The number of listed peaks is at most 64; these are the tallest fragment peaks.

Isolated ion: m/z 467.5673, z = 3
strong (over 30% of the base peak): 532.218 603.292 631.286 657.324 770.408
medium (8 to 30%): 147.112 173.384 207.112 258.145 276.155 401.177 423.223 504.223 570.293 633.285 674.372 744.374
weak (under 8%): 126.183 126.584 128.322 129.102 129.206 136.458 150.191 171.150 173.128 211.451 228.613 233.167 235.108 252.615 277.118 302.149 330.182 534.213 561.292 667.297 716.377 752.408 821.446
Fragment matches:
147.112 y1+ +K
276.155 y2+ +E
423.223 y3+ +F
570.293 y4+ +F
657.324 y5+ +S
770.408 y6+ +L
401.177 b3+ +DRE
532.218 b4+ +M
631.286 b5+ +V
744.374 b6+ +L
129.102 y1-H2O+
258.145 y2-H2O+
504.223 a4+
603.292 a5+
716.377 a6+
207.112 SF-CO internal
235.108 SF internal
277.118 FE internal
Top candidate: DREMVLSFFEK [almost certain, 99%]
Modified residues: none; Monoisotopic mass: 1399.6806 Da; Backbone bonds with an ion: 8 of 10; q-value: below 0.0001; Source protein: NADH-quinone oxidoreductase subunit D (nqo4, A0A0D8FXH2); Location: 193-203; Protein's organism: Ferrimicrobium acidiphilum; Residues the ladder does not order: D1-E3

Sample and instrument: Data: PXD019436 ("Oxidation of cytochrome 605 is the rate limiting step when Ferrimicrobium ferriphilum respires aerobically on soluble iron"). In terms of species, the sample is from Ferrimicrobium acidiphilum DSM 19497. Sample conditions: strain: DSM 19497; material: cells. Digestion of the proteins employed trypsin. Instrument and fragmentation method: Orbitrap Fusion, HCD.